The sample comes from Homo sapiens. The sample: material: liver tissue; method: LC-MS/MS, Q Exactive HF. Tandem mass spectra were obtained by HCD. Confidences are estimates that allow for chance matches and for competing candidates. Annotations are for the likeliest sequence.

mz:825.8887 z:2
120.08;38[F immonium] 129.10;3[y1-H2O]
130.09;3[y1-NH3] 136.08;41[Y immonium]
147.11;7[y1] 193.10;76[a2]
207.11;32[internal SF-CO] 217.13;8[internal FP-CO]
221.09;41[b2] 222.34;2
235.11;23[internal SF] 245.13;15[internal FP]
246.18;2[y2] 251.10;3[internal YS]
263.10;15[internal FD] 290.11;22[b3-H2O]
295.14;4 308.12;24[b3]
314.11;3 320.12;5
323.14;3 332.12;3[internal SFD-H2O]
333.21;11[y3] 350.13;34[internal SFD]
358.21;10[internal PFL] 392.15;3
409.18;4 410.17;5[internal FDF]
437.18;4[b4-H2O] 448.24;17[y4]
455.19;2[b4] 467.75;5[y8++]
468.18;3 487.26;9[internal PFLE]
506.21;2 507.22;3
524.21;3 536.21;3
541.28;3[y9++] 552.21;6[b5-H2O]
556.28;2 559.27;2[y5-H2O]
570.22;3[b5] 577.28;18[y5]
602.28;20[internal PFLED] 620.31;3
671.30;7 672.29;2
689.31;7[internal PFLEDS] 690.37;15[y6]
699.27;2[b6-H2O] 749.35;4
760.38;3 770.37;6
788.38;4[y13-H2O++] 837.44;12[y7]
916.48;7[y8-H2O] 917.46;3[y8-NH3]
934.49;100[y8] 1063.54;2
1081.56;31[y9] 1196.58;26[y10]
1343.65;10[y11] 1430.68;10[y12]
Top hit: GYSFDFPFLEDSVK (0.99)
Chemical formula: C79H107N15O24 | Calculated mass: 1649.7613 Da | Explained intensity: 91% | Bond coverage: 12 of 13 | Protein match: Flavin-containing monooxygenase 5 (FMO5, P49326) | Taxon: Homo sapiens